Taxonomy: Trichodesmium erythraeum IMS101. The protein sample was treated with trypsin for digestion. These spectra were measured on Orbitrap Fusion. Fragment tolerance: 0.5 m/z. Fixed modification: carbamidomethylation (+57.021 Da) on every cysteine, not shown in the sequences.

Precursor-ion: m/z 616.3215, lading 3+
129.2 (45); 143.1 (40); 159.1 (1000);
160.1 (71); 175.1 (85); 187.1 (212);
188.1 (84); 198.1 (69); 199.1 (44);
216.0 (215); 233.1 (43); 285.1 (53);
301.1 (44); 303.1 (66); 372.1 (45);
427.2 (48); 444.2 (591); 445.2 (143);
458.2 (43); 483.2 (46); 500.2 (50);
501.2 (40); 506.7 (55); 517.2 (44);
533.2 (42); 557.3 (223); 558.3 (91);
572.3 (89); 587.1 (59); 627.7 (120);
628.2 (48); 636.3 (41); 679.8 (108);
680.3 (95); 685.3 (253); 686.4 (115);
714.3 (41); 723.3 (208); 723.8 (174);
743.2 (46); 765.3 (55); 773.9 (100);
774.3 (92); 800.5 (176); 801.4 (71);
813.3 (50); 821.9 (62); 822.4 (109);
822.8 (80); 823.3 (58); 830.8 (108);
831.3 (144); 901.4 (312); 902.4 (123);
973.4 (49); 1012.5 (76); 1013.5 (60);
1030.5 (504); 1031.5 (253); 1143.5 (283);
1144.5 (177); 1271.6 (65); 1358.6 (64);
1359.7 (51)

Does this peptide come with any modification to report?
No, there is none to report.

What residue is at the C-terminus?
R (arginine).

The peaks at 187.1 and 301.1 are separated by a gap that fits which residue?
Delta = 114.0; match: asparagine (N) (residue mass 114.0).

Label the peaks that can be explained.
y1 (175.1), y4 (444.2), y5 (557.3), y6 (685.3), y7 (800.5), y8 (901.4), y9 (1030.5), y10 (1143.5), y10^2 (572.3), y11 (1271.6), y11^2 (636.3), y12 (1358.6), y12^2 (679.8), y13^2 (723.3), y14^2 (773.9), y15^2 (831.3), b2 (187.1), b3 (301.1), y4-17 (427.2), y9-18 (1012.5), y9-18^2 (506.7), y13-18^2 (714.3), y15-18^2 (821.9), a2 (159.1), y11-17^2 or y11-18^2 (627.7), y4 iso1 (445.2), y5 iso1 (558.3), y6 iso1 (686.4), y8 iso1 (902.4), y9 iso1 (1031.5), y10 iso1 (1144.5), y12 iso1 (1359.7)

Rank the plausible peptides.
SVNTSSQIETDKLPTAR, probability 99%

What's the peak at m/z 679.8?
m/z 679.8 = y12^2; the last 12 residues (SQIETDKLPTAR), charge 2+.

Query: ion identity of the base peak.
At m/z 159.1: a2, corresponding to the first 2 residues (SV), charge 1+, minus CO.

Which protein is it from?
Uncharacterized protein (Tery_1512, Q115M7), residues 130 to 146.